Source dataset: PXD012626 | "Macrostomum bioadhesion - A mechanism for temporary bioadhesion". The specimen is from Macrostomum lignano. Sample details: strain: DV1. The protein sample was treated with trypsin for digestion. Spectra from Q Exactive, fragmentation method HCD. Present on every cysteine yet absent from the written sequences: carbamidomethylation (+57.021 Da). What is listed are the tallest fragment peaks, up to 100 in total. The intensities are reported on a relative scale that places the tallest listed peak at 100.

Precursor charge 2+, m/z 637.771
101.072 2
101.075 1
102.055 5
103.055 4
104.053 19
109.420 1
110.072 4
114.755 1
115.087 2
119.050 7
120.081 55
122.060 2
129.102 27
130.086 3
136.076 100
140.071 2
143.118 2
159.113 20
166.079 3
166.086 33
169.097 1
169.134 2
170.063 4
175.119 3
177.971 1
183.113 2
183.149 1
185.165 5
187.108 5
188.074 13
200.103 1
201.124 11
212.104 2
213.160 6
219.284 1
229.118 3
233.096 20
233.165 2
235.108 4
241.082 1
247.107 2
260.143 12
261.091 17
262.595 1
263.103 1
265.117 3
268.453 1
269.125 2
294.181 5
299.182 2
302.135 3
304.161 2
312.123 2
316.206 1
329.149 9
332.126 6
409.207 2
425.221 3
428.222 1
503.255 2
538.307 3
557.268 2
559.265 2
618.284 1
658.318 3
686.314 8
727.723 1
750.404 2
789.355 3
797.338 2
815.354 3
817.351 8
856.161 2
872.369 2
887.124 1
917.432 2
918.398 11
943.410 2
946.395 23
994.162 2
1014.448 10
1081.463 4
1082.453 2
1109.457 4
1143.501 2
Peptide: MEAAREEEYF 0.99
PTMs: none
Theoretical neutral mass: 1273.5285 Da
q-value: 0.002
Residues whose order the peaks leave open: none
Assignments: 102.055 [imm. E], 104.053 [imm. M], 120.081 [imm. F], 136.076 [imm. Y], 166.086 [y1], 233.096 [a2], 261.091 [b2], 299.182 [internal AAR], 329.149 [y2], 332.126 [b3], 428.222 [internal EAAR], 559.265 [b5], 789.355 [a7], 817.351 [b7], 872.369 [y6], 918.398 [a8], 943.410 [y7], 946.395 [b8], 1014.448 [y8], 1081.463 [a9], 1109.457 [b9], 1143.501 [y9]